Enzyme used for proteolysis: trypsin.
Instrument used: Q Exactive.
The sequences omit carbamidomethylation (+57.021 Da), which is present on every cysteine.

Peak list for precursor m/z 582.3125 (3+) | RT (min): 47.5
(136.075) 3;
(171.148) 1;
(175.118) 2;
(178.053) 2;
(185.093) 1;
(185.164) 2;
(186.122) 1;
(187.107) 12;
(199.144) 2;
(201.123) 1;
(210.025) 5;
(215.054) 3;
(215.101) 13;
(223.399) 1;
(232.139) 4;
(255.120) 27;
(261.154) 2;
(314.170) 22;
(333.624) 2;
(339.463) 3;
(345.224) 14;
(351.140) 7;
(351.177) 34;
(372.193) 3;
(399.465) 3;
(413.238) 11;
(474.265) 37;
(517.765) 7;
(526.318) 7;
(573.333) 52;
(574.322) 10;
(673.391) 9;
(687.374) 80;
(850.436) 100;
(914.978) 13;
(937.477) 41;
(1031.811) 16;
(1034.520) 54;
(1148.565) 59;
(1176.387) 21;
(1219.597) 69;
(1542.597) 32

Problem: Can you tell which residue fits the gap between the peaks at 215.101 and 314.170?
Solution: The gap is 99.069, which matches valine (V), residue mass 99.068.

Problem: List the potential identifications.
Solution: DVVVLAGGPSYNVELGR
P(correct): 99%

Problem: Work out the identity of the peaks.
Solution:
y7: 850.436
y6: 687.374
y12: 1219.597
y11: 1148.565
y9: 1034.520
y5: 573.333
y8: 937.477
y4: 474.265
b3: 314.170
y3: 345.224
b2: 215.101
a2: 187.107
b4: 413.238
b5: 526.318
y9 2+: 517.765
y2: 232.139
imm(Y): 136.075
int(VV): 199.144
y1: 175.118
int(PS): 185.093
int(VV-CO): 171.148